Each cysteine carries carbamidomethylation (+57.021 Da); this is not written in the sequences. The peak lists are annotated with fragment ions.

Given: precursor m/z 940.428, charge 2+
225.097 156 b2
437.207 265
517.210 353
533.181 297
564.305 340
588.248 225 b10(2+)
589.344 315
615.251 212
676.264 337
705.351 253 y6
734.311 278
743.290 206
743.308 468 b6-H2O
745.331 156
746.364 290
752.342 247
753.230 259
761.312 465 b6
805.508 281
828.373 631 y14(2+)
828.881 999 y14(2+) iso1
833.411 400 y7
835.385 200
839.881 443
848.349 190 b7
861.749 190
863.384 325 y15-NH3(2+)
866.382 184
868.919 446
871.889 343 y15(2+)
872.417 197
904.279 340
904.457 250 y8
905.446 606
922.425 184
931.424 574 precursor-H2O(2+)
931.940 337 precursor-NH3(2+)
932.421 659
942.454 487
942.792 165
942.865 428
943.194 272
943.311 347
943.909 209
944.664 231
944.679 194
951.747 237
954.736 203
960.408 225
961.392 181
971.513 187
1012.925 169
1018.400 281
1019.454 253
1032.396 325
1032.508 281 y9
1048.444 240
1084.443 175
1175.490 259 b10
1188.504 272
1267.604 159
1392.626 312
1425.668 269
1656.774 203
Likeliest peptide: HSPEYFSQAQTLCSPK (good)
Modifications: only the fixed ones
Calculated mass: 1878.8570 Da
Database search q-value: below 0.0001
Order taken from the database: P3-F6, T11-K16

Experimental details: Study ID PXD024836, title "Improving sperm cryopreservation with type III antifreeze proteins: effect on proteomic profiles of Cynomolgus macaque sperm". Sample conditions: organism: Macaca fascicularis; material: sperm. Protein digestion was performed with trypsin. Acquisition instrument: timsTOF Pro.